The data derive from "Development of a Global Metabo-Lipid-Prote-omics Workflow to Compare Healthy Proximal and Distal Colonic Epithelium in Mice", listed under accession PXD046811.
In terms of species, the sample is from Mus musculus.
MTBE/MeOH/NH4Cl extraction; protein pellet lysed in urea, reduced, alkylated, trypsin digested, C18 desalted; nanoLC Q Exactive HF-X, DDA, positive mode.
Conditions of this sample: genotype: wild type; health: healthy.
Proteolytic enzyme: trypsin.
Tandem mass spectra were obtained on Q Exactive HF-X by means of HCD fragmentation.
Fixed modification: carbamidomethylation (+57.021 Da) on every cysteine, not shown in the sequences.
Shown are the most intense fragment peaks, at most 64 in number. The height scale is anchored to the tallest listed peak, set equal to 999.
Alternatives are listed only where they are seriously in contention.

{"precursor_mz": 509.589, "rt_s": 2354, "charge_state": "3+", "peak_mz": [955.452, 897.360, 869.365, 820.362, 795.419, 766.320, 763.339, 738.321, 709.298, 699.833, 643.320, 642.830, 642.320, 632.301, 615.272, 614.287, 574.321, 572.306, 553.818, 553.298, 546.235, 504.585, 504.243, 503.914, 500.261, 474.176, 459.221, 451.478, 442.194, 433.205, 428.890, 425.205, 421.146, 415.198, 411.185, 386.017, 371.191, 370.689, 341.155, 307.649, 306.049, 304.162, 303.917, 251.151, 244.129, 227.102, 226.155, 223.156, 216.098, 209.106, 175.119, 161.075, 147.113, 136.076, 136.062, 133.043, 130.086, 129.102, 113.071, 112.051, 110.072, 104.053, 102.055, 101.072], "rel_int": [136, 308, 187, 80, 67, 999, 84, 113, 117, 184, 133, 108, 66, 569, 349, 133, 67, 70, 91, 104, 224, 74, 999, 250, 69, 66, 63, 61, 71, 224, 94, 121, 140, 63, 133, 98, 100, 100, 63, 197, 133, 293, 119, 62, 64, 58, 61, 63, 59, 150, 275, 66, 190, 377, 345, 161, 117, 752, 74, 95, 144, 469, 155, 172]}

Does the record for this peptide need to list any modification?
No modification to report.

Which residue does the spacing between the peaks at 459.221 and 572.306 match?
The two peaks differ by 113.085; this matches leucine or isoleucine (L/I), residue mass 113.084.

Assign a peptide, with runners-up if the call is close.
1) KDSQICELKYDK (prob. 99%)

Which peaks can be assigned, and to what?
- y1, 147.113
- y3, 425.205
- y4, 553.298
- y6, 795.419
- y7, 955.452
- y10^2+, 642.320
- y11^2+, 699.833
- b2, 244.129
- b4, 459.221
- b5, 572.306
- y1-18, 129.102
- y1-17, 130.086
- b2-17, 227.102
- b4-17, 442.194
- precursor-17^3+, 503.914
- Imm-Q, 101.072
- Imm-E, 102.055
- Imm-C(cam), 133.043
- Imm-Y, 136.076
Another precursor seems to contribute: MREEYGMQAEER [z=3] - y1 175.119, y2 304.162, y3 433.205, y4 504.243, b4 546.235, y5 632.301, b5 709.298, y6 763.339, b6 766.320, y7 820.362, b7 897.360